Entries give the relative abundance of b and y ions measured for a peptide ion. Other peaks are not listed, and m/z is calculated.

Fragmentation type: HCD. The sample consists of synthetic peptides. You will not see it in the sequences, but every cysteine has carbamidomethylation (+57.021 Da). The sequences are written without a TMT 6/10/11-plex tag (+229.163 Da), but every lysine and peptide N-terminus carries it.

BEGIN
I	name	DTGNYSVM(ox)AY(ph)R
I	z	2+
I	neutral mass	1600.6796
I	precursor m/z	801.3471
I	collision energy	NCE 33
mass/charge	abundance	Annotation
175.119	65	y1
345.197	100	b1
418.149	9	y2
446.245	29	b2
489.186	19	y3
503.266	14	b3
617.309	38	b4
636.221	10	y4
735.290	11	y5
780.373	44	b5
822.322	18	y6
867.405	37	b6
966.473	51	b7
985.385	8	y7
1113.508	16	b8
1156.449	11	y9
1184.546	13	b9
1257.497	29	y10
1427.575	11	b10
END

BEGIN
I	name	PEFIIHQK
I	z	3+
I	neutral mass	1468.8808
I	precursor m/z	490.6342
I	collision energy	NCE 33
mass/charge	abundance	Annotation
252.671	1	y2^2+
321.200	82	y3^2+
376.276	52	y1
377.742	11	y4^2+
456.266	15	b2
483.784	17	b6^2+
504.334	100	y2
507.819	4	y6^2+
547.813	8	b7^2+
603.334	52	b3
641.393	46	y3
716.418	70	b4
754.477	7	y4
829.502	51	b5
966.561	2	b6
END

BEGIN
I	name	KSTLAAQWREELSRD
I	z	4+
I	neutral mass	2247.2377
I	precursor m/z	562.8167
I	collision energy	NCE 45
mass/charge	abundance	Annotation
134.045	9	y1
290.146	8	y2
294.218	11	b1^2+
337.734	11	b2^2+
377.178	16	y3
388.258	52	b3^2+
444.800	70	b4^2+
480.318	100	b5^2+
490.262	28	y4
500.973	6	b9^3+
515.837	45	b6^2+
543.987	9	b10^3+
545.767	5	y8^2+
579.866	33	b7^2+
587.002	23	b11^3+
587.428	3	b1
619.305	22	y5
624.696	8	b12^3+
645.315	4	y10^2+
653.707	8	b13^3+
672.906	4	b8^2+
680.834	6	y11^2+
737.376	5	y12^2+
748.347	31	y6
775.508	4	b3
831.416	7	y14^2+
1030.666	3	b6
END

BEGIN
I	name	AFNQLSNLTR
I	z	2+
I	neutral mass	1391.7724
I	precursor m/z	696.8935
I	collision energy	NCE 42
mass/charge	abundance	Annotation
175.119	100	y1
276.167	18	y2
301.207	85	b1
389.251	12	y3
448.276	34	b2
503.294	8	y4
562.319	34	b3
590.326	11	y5
690.377	49	b4
703.410	8	y6
803.461	14	b5
831.468	6	y7
890.493	10	b6
945.511	10	y8
1004.536	13	b7
1092.580	12	y9
1117.620	2	b8
END

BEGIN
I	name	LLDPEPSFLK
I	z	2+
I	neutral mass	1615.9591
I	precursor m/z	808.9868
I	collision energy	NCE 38
mass/charge	abundance	Annotation
343.254	63	b1
376.276	40	y1
410.760	2	y5^2+
456.338	22	b2
489.360	13	y2
571.365	100	b3
636.428	6	y3
668.418	1	b4
723.460	2	y4
797.461	8	b5
820.513	30	y5
949.556	2	y6
1046.608	26	y7
1161.635	2	y8
END

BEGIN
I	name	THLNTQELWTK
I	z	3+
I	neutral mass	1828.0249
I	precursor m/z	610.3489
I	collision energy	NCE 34
mass/charge	abundance	Annotation
234.642	4	b2^2+
291.184	7	b3^2+
331.218	4	b1
332.205	2	y3^2+
348.206	40	b4^2+
376.276	47	y1
398.729	22	b5^2+
462.759	40	b6^2+
468.277	32	b2
477.323	99	y2
527.280	100	b7^2+
581.361	22	b3
583.822	16	b8^2+
663.403	94	y3
695.404	21	b4
776.487	30	y4
796.451	12	b5
905.529	18	y5
924.510	4	b6
1033.588	3	y6
1053.553	9	b7
1166.637	7	b8
END

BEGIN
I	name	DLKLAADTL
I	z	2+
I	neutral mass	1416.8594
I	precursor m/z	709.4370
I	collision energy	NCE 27
mass/charge	abundance	Annotation
233.150	1	y2
345.197	7	b1
458.281	1	b2
464.815	6	b4^2+
500.334	10	b5^2+
535.852	13	b6^2+
593.366	100	b7^2+
643.890	22	b8^2+
1073.677	2	y8
END

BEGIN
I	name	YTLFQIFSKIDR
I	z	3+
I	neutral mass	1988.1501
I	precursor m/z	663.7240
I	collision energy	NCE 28
mass/charge	abundance	Annotation
175.119	67	y1
290.146	3	y2
380.748	1	y4^2+
393.234	10	b1
403.230	3	y3
424.264	3	y5^2+
494.281	6	b2
497.798	6	y6^2+
554.340	4	y7^2+
607.365	24	b3
618.369	4	y8^2+
691.903	7	y9^2+
748.445	6	y10^2+
754.434	15	b4
760.488	1	y4
793.971	8	b9^2+
798.969	19	y11^2+
847.520	6	y5
850.513	4	b10^2+
882.492	21	b5
908.026	100	b11^2+
994.588	11	y6
995.576	13	b6
1107.672	5	y7
1142.645	2	b7
1235.731	2	y8
1382.799	1	y9
END

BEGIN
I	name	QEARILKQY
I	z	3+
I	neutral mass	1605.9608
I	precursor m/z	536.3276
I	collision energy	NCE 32
mass/charge	abundance	Annotation
182.081	7	y1
310.140	9	y2
357.708	10	b4^2+
358.229	8	b1
487.271	57	b2
558.308	6	b3
560.856	100	y7^2+
625.377	11	y8^2+
667.398	22	y3
780.482	12	y4
893.566	10	y5
END

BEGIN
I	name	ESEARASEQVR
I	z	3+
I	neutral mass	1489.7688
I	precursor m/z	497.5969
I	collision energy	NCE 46
mass/charge	abundance	Annotation
175.119	100	y1
274.187	12	y2
359.213	47	b1
401.716	13	b5^2+
402.246	30	y3
423.233	6	y7^2+
437.235	4	b6^2+
446.245	55	b2
458.752	30	y8^2+
480.751	16	b7^2+
523.273	4	y9^2+
545.272	35	b8^2+
566.789	9	y10^2+
575.287	75	b3
609.302	12	b9^2+
618.321	50	y5
646.325	20	b4
658.836	5	b10^2+
689.358	60	y6
1089.537	2	b8
END

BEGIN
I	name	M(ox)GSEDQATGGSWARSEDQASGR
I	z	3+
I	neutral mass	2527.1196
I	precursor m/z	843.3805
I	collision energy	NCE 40
mass/charge	abundance	Annotation
175.119	27	y1
232.140	6	y2
319.172	10	y3
377.206	3	b1
390.210	10	y4
434.227	2	b2
503.239	3	y9^2+
518.268	100	y5
521.259	5	b3
538.758	3	y10^2+
631.797	6	y11^2+
633.295	16	y6
650.302	5	b4
675.313	3	y12^2+
703.824	3	y13^2+
732.335	15	y14^2+
762.338	6	y7
765.329	6	b5
782.859	3	y15^2+
818.377	6	y16^2+
849.370	29	y8
882.406	56	y17^2+
893.387	6	b6
939.920	11	y18^2+
964.424	3	b7
1004.441	10	y19^2+
1047.957	6	y20^2+
1076.468	31	y21^2+
1105.484	3	b19^2+
END

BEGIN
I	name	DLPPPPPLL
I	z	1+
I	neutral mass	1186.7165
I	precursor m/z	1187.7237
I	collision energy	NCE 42
mass/charge	abundance	Annotation
245.186	8	y2
342.239	31	y3
345.197	100	b1
439.292	93	y4
458.281	39	b2
536.344	27	y5
555.334	39	b3
633.397	9	y6
652.387	5	b4
END

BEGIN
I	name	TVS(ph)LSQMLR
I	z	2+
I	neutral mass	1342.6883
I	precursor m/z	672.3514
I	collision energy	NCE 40
mass/charge	abundance	Annotation
175.119	100	y1
288.203	13	y2
331.218	53	b1
419.243	10	y3
430.286	26	b2
547.302	8	y4
634.334	20	y5
747.418	20	y6
END

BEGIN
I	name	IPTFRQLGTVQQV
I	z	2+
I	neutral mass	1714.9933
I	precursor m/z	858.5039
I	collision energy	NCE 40
mass/charge	abundance	Annotation
118.086	4	y1
246.145	8	y2
343.254	100	b1
374.203	4	y3
440.307	3	b2
571.848	3	b8^2+
622.372	12	b9^2+
671.906	4	b10^2+
688.423	7	b4
735.935	15	b11^2+
799.964	4	b12^2+
844.524	5	b5
972.583	12	b6
1028.585	3	y9
1175.653	4	y10
1276.701	5	y11
1342.804	4	b10
1373.754	85	y12
END